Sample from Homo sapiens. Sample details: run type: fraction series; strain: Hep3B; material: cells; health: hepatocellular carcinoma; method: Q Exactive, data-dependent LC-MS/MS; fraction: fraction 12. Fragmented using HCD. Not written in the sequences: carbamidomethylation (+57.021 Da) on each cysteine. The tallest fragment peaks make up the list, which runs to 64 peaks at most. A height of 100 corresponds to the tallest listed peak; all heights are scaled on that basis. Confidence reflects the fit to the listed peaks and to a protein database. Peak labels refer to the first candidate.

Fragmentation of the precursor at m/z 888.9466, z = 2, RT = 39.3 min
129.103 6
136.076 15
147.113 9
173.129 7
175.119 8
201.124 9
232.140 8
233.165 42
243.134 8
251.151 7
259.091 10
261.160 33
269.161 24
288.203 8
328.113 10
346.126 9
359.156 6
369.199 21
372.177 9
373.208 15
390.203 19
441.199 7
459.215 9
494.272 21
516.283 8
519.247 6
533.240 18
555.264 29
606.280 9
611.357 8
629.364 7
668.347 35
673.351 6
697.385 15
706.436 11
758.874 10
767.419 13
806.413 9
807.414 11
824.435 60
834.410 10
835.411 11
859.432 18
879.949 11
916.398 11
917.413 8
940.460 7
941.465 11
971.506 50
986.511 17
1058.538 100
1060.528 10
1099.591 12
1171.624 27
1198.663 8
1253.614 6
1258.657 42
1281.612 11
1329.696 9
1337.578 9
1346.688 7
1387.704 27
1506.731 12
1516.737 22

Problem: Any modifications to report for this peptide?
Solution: No reportable modification.

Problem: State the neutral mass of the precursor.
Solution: Taking the proton mass 1.00728 off the m/z and then multiplying by 2 gives 1775.879 Da.

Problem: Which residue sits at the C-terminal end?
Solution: Arginine [R].

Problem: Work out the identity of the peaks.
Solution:
* 175.119 = y1
* 232.140 = y2
* 369.199 = y3
* 555.264 = y5
* 668.347 = y6
* 767.419 = y7
* 824.435 = y8
* 971.506 = y9
* 1058.538 = y10
* 1171.624 = y11
* 1258.657 = y12
* 1387.704 = y13
* 1516.737 = y14
* 758.874 = y14++
* 261.160 = b2
* 390.203 = b3
* 519.247 = b4
* 606.280 = b5
* 807.414 = y8-NH3
* 233.165 = a2
* 879.949 = p-H2O++
* 173.129 = int SL-CO
* 201.124 = int SL
* 243.134 = int LE
* 259.091 = int EE
* 328.113 = int EES-H2O
* 346.126 = int EES
* 372.177 = int LEE

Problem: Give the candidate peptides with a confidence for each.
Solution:
  FLEESLSFGVLGEHGR | 0.99

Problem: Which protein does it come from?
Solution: Serine palmitoyltransferase 1 (SPTLC1, O15269), residues 272 to 287.